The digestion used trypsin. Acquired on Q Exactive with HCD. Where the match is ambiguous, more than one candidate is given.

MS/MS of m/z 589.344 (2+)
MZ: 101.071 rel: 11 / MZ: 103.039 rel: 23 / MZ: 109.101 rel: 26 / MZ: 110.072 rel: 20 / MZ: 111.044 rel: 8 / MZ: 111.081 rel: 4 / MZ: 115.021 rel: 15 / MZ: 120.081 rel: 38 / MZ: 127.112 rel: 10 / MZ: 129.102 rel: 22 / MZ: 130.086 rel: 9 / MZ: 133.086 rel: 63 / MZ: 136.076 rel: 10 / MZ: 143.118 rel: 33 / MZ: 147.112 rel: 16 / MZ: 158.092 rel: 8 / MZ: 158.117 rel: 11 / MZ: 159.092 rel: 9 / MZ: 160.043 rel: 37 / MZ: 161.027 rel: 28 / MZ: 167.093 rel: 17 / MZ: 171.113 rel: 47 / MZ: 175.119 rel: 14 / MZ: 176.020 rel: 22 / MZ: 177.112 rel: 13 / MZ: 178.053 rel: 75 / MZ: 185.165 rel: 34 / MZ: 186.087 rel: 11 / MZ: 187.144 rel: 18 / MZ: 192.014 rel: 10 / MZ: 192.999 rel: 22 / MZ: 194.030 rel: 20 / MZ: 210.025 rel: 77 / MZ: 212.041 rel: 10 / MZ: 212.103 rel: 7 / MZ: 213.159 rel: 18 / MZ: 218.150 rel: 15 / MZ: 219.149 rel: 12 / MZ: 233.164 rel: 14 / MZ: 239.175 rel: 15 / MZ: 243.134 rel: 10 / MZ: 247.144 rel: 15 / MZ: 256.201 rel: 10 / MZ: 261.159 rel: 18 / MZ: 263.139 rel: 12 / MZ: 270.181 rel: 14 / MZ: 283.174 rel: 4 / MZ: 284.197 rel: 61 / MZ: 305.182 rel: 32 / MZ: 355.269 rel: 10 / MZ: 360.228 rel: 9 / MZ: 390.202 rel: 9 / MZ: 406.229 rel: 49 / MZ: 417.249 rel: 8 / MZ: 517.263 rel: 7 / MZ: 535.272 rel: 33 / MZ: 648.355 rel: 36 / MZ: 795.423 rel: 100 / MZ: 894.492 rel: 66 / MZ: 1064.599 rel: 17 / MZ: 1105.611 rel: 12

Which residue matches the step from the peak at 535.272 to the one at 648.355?
The gap equals 113.083 and corresponds to leucine or isoleucine (L/I), which has a residue mass of 113.084.

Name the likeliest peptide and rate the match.
1) LGIVFLETSAK: 0.99

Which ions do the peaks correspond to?
795.423: y7
894.492: y8
284.197: b3
406.229: y4
171.113: b2
120.081: F immonium
648.355: y6
185.165: int IV-CO
535.272: y5
143.118: a2
305.182: y3
129.102: y1-H2O
213.159: int IV
261.159: int FL
1064.599: y10
147.112: y1
247.144: int VF
218.150: y2
233.164: int FL-CO
270.181: int GIV
219.149: int VF-CO
243.134: int LE
256.201: a3
390.202: int FLE
360.228: int IVF
130.086: y1-NH3
417.249: int GIVF
517.263: y5-H2O

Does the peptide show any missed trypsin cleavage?
No missed cleavages.

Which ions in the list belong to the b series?
b2 and b3.

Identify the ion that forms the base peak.
The peak at m/z 795.423 is y7: the last 7 residues (FLETSAK), charge 1+.

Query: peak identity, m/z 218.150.
That peak, m/z 218.150, is y2: the last 2 residues (AK), charge 1+.